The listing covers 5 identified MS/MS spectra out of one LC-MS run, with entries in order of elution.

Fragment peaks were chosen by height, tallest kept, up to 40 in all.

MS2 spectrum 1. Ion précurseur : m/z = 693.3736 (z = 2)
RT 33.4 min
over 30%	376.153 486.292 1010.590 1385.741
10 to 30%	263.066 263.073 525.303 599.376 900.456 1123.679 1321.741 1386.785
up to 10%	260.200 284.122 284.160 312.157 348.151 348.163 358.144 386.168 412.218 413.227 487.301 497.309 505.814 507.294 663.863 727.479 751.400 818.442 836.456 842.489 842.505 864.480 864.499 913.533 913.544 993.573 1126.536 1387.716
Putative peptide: M[+15.9949]DIPADKIPELK
P(correct): 99%
Monoisotopic mass: 1384.7272 Da | Mass error: +3.9 ppm | Neutral mass: 1384.733 Da
Peaks accounted for: y9 at 1010.590, precursor at 1385.741, b3 at 376.153, y4 at 486.292, internal PADKI at 525.303, y10 at 1123.679, b2 at 263.066, b8 at 900.456, y5 at 599.376, y8 at 913.533, y6 at 727.479, a3 at 348.163, b3-CH4SO at 312.157, y2 at 260.200, internal PADK at 412.218, y7 at 842.505, b3-H2O at 358.144, b8-CH4SO at 836.456, b10 at 1126.536, y9-NH3 at 993.573, internal PAD at 284.122

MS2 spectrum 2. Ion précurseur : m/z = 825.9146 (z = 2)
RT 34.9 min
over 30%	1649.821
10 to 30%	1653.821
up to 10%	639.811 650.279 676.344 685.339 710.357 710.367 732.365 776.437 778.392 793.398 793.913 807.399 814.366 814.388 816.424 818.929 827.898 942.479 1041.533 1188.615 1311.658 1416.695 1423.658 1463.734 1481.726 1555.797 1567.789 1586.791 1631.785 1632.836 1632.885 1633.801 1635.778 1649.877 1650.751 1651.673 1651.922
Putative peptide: GLEYFVKEPEHFR
P(correct): 90%
Monoisotopic mass: 1649.8202 Da | Mass error: -3.4 ppm | Neutral mass: 1649.815 Da
Peaks accounted for: y5 at 685.339, y7 at 942.479, y6 at 814.388, y10++ at 676.344, y9 at 1188.615, b11-H2O at 1311.658, y8 at 1041.533

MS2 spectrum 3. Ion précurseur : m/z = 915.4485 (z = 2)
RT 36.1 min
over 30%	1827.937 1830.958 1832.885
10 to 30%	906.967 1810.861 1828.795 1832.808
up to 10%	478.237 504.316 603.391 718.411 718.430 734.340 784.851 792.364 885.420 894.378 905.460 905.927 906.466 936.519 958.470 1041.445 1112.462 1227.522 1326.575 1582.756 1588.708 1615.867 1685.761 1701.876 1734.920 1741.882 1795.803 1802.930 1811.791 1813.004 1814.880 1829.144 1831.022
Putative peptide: KIYVVDAFC[+57.0215]GTNADTR
P(correct): 90%
Monoisotopic mass: 1828.8778 Da | Mass error: +2.5 ppm | Neutral mass: 1828.882 Da
Peaks accounted for: y8 at 894.378, y11 at 1227.522, b4 at 504.316, y9 at 1041.445, y14 at 1588.708, y7 at 734.340, b6 at 718.411, b5 at 603.391, y12 at 1326.575, y10 at 1112.462, b8 at 936.519

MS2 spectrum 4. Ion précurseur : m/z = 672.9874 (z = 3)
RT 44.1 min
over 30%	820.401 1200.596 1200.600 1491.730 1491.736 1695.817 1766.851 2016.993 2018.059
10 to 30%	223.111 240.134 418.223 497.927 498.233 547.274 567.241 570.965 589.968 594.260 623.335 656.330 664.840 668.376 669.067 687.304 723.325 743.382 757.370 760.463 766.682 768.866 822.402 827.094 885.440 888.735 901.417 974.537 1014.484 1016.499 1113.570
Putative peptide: SYAGFYQSVIDDMKAHGK
P(correct): 90%
Monoisotopic mass: 2015.9411 Da | Mass error: -0.4 ppm | Neutral mass: 2015.940 Da
Peaks accounted for: y15 at 1695.817, y16 at 1766.851, y13 at 1491.730, y11 at 1200.600, y8 at 901.417, y12++ at 664.840, y10 at 1113.570, a2 at 223.111

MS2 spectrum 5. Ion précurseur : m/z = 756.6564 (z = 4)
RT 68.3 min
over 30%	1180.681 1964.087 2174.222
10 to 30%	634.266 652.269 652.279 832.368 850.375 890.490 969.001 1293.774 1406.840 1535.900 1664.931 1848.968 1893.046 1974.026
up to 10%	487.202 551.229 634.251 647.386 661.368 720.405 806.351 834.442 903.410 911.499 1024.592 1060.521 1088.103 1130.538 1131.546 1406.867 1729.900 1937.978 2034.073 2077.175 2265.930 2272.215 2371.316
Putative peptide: LC[+57.0215]YNTPTPIALDEELIGVIHLDDKKR
P(correct): 99%
Monoisotopic mass: 3022.5798 Da | Mass error: +5.5 ppm | Neutral mass: 3022.596 Da
Peaks accounted for: y19 at 2174.222, y17 at 1964.087, y10 at 1180.681, y16 at 1893.046, y14 at 1664.931, b5 at 652.279, y15++ at 890.490, b7 at 850.375, y11 at 1293.774, b7-H2O at 832.368, y13 at 1535.900, b5-H2O at 634.266, y12 at 1406.840, y11++ at 647.386, y7 at 911.499, b9 at 1060.521, y18 at 2077.175, b10 at 1131.546, b4 at 551.229, internal LDEE at 487.202, y8 at 1024.592, y5 at 661.368

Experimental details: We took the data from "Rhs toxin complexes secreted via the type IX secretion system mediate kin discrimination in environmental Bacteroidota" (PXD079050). The sample is from Chryseobacterium nematophagum. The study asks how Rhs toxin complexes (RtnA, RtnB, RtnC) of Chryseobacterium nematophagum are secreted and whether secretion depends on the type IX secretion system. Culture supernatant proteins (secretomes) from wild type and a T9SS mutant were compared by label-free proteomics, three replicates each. Conditions of this sample: material: culture supernatant (secreted proteins); time: overnight culture; extract: TCA precipitation. The proteins underwent trypsin digestion. Spectra from timsTOF HT.